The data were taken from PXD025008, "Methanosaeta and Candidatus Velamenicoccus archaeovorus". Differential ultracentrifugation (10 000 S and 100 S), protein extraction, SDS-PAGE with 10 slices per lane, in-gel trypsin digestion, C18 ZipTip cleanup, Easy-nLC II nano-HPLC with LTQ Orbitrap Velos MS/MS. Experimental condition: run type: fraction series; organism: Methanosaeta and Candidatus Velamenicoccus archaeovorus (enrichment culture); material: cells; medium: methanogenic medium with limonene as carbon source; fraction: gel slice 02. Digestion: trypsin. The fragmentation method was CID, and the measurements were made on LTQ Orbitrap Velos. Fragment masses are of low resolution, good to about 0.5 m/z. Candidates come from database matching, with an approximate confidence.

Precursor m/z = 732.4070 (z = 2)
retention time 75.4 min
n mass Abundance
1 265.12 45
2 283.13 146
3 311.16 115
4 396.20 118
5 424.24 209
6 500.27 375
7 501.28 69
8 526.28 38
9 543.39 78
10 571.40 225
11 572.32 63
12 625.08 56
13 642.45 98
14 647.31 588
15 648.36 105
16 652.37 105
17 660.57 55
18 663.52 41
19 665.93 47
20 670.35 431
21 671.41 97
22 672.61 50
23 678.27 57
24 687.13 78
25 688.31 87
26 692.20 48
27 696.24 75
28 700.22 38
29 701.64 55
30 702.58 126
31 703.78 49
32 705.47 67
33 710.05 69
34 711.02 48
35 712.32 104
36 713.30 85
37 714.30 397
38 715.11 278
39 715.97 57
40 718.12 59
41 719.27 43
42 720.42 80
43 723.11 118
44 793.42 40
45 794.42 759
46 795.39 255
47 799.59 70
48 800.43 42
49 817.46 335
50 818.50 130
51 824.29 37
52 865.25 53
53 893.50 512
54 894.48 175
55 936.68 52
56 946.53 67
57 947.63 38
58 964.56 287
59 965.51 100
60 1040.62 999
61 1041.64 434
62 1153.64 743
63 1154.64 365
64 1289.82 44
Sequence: GPGVIFVFFPIDR 99%
Modified residues: none; Chemical formula: C73H106N16O16; Mass error: +1.5 ppm; Explained intensity: 75%; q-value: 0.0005; Order not fixed by the main ion series: G1-V4, P10-D12
Fragment assignments: 500.27 [y4], 647.31 [y5], 794.42 [y6], 893.50 [y7], 1040.62 [y8], 1153.64 [y9], 311.16 [b4], 424.24 [b5], 571.40 [b6], 670.35 [b7], 817.46 [b8], 964.56 [b9], 1289.82 [b12], 652.37 [b7-18], 799.59 [b8-18], 946.53 [b9-18], 283.13 [a4], 396.20 [a5], 543.39 [a6], 501.28 [y4 13C], 572.32 [b6 13C], 648.36 [y5 13C], 671.41 [b7 13C], 795.39 [y6 13C], 800.43 [b8-18 13C], 818.50 [b8 13C], 894.48 [y7 13C], 947.63 [b9-18 13C], 965.51 [b9 13C], 1041.64 [y8 13C], 1154.64 [y9 13C]